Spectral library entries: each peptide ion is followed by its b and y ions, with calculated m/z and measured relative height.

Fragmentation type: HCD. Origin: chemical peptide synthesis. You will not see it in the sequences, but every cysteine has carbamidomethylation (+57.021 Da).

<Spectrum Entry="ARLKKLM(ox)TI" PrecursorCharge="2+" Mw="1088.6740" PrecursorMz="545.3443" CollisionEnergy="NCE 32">
<mz_values>132.10 228.15 233.15 341.23 355.76 380.18 429.27 469.32 479.80 597.42 621.36 710.50 857.54</mz_values>
<intensity_values>10 20 70 10 20 30 100 60 100 90 20 100 30</intensity_values>
<annotation>"y1" "b2" "y2" "b3" "b6++" "y3" "b7++" "b4" "b8++" "b5" "y5" "b6" "b7"</annotation>
</Spectrum>

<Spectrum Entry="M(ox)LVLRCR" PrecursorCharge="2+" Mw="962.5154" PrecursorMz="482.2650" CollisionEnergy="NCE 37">
<mz_values>175.12 261.13 302.67 335.15 352.21 360.20 408.75 604.33 703.40</mz_values>
<intensity_values>100 40 20 60 60 20 100 40 40</intensity_values>
<annotation>"y1" "b2" "y4++" "y2" "y5++" "b3" "y6++" "y4" "y5"</annotation>
</Spectrum>

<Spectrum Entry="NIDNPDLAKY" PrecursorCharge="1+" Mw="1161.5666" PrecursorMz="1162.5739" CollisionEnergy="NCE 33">
<mz_values>228.13 310.18 343.16 381.21 457.20 494.30 554.26 669.28 706.38 782.37 820.42 853.41 935.45 1048.53</mz_values>
<intensity_values>58 35 35 24 54 25 5 33 100 22 31 33 12 5</intensity_values>
<annotation>"b2" "y2" "b3" "y3" "b4" "y4" "b5" "b6" "y6" "b7" "y7" "b8" "y8" "y9"</annotation>
</Spectrum>

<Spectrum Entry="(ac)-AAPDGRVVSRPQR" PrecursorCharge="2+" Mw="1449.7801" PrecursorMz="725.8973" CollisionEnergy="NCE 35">
<mz_values>175.12 185.09 282.14 400.23 421.25 499.30 526.29 527.82 574.81 585.33 610.29 633.85 638.84 643.36 709.36 742.43 808.43 841.50 895.46 1051.56 1276.68</mz_values>
<intensity_values>17 5 1 20 1 3 5 100 3 3 4 3 76 2 4 2 3 3 2 2 3</intensity_values>
<annotation>"y1" "b2" "b3" "y3" "y7++" "y8++" "b10++" "y9++" "b11++" "y10++" "b6" "y11++" "b12++" "y5" "b7" "y6" "b8" "y7" "b9" "b10" "b12"</annotation>
</Spectrum>